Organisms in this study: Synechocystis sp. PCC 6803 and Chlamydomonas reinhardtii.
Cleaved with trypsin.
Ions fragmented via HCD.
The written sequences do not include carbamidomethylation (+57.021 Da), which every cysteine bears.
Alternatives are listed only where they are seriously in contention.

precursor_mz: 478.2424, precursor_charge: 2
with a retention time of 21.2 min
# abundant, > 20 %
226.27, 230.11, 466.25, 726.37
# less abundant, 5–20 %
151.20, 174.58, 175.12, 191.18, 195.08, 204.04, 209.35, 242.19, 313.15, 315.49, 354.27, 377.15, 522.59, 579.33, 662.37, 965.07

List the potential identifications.
TQM[+15.9949]IPGHR
Estimated probability: 0.99

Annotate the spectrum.
y1+ 175.12, b2+ 230.11, b3-CH4SO+ 313.15, b3+ 377.15, y4+ 466.25, y5+ 579.33, y6-CH4SO+ 662.37, y6+ 726.37

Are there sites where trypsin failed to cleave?
No.

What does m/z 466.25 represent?
Identity of m/z 466.25: y4+ - the last 4 residues (PGHR), charge 1+.

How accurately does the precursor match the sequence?
Calc. m/z 478.2425, error -0.3 ppm.